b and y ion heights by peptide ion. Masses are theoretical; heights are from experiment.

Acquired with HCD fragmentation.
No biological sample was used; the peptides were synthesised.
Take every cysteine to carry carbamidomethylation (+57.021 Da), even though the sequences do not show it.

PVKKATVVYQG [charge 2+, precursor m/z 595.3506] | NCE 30
197.128 27 "b2" / 204.098 71 "y2" / 325.223 10 "b3"
362.739 5 "b7^2+" / 367.161 46 "y3" / 412.274 37 "b8^2+"
453.318 10 "b4" / 493.805 50 "b9^2+" / 524.355 8 "b5"
546.824 5 "y10^2+" / 557.835 81 "b10^2+" / 625.403 6 "b6"
724.472 44 "b7" / 823.540 100 "b8" / 986.603 67 "b9"

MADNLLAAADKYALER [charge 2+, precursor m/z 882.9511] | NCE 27
175.119 17 "y1" / 432.155 17 "b4" / 488.283 11 "y4"
545.239 28 "b5" / 610.835 11 "y11^2+" / 651.346 11 "y5"
658.323 11 "b6" / 724.399 28 "y13^2+" / 779.441 22 "y6"
781.912 22 "y14^2+" / 817.431 11 "y15^2+" / 894.468 22 "y7"
965.505 39 "y8" / 1036.542 61 "y9" / 1107.579 100 "y10"
1220.663 61 "y11"

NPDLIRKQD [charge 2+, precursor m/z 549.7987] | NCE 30
212.103 15 "b2" / 262.103 5 "y2" / 327.130 7 "b3"
330.195 1 "y5^2+" / 386.737 6 "y6^2+" / 390.198 4 "y3"
419.251 2 "b7^2+" / 440.214 7 "b4" / 444.251 17 "y7^2+"
483.280 12 "b8^2+" / 492.777 100 "y8^2+" / 546.299 11 "y4"
659.383 22 "y5" / 709.399 2 "b6" / 772.468 22 "y6"
837.494 6 "b7" / 887.495 19 "y7" / 984.547 4 "y8"

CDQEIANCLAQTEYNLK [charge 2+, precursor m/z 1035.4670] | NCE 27
147.113 6 "y1" / 260.197 7 "y2" / 276.065 13 "b2"
374.240 14 "y3" / 404.123 39 "b3" / 533.166 77 "b4"
537.303 23 "y4" / 646.250 29 "b5" / 666.346 16 "y5"
717.287 10 "b6" / 767.393 34 "y6" / 831.330 5 "b7"
895.452 26 "y7" / 897.938 4 "y15^2+" / 966.489 48 "y8"
991.361 7 "b8" / 1079.573 24 "y9" / 1104.445 3 "b9"
1175.482 4 "b10" / 1239.604 28 "y10" / 1303.541 4 "b11"
1353.647 53 "y11" / 1424.684 100 "y12" / 1537.768 32 "y13"
1666.811 10 "y14"

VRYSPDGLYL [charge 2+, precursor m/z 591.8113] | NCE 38
132.102 13 "y1" / 256.177 6 "b2" / 295.165 30 "y2"
359.680 1 "b6^2+" / 388.190 2 "b7^2+" / 419.240 2 "b3"
506.272 11 "b4" / 718.352 52 "b6" / 775.373 100 "b7"
888.457 62 "b8" / 1051.521 6 "b9"

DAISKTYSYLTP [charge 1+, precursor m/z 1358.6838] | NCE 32
187.071 20 "b2" / 300.155 63 "b3" / 387.187 47 "b4"
515.282 38 "b5" / 616.330 100 "b6" / 743.361 10 "y6"
779.393 46 "b7" / 866.425 37 "b8" / 1029.489 32 "b9"
1142.573 14 "b10" / 1243.620 35 "b11"